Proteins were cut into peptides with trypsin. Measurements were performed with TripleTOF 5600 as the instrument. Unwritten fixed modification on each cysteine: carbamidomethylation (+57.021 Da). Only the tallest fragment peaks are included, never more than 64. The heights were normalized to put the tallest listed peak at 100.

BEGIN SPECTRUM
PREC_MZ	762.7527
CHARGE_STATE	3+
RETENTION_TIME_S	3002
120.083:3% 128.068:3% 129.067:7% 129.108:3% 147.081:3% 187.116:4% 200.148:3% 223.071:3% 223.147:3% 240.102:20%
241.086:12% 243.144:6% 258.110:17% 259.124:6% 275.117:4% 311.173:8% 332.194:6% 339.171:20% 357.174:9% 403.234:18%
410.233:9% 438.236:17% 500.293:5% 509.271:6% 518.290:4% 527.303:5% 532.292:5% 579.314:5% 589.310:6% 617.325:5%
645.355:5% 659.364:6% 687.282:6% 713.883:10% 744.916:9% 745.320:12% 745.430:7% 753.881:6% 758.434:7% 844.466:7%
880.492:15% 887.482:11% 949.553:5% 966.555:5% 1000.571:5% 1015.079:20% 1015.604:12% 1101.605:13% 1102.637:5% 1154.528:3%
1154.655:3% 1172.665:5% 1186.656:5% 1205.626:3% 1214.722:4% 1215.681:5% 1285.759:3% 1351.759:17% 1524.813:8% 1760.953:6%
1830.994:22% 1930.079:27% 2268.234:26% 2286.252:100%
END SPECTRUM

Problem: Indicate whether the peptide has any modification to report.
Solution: Modifications to report: none.

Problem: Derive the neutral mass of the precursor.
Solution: First m/z − 1.00728, then × 3: 2285.236 Da.

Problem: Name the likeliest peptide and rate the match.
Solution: EQVVAGTLHHLTLEILEAGQK (firm)

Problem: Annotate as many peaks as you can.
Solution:
2286.252 prec
1930.079 y18
1830.994 y17
240.102 b2-H2O
1015.079 y19(2+)
339.171 b3-H2O
403.234 y4
258.110 b2
1351.759 y12
438.236 b4-H2O
880.492 y16(2+)
1101.605 y10
241.086 b2-NH3
887.482 y8
744.916 y13(2+)
357.174 b3
129.067 int(AG)
758.434 y7
332.194 y3
509.271 b5-H2O
645.355 y6
1000.571 y9
1214.722 y11